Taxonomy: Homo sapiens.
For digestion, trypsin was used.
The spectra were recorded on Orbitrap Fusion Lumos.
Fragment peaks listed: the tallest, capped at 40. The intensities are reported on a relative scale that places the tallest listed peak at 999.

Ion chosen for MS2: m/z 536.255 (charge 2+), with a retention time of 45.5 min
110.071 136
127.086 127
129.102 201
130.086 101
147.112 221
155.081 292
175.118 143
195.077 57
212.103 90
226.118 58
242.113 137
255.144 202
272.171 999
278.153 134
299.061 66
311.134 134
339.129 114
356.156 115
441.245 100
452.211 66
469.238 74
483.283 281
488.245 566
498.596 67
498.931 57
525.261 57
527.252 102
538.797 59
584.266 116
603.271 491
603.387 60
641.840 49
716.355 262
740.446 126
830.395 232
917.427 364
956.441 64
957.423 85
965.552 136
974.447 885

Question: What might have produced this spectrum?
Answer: PGSNLDSEPR
Assignment confidence: near certain

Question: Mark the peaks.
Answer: 127.086 (a2); 155.081 (b2); 175.118 (y1); 242.113 (b3); 255.144 (y2-NH3); 272.171 (y2); 339.129 (b4-NH3); 356.156 (b4); 441.245 (a5); 452.211 (b5-NH3); 469.238 (b5); 488.245 (y4); 527.252 (parent-H2O 2+); 584.266 (b6); 603.271 (y5); 716.355 (y6); 830.395 (y7); 917.427 (y8); 956.441 (y9-H2O); 957.423 (y9-NH3); 974.447 (y9)

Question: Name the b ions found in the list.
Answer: b2, b3, b4, b5 and b6.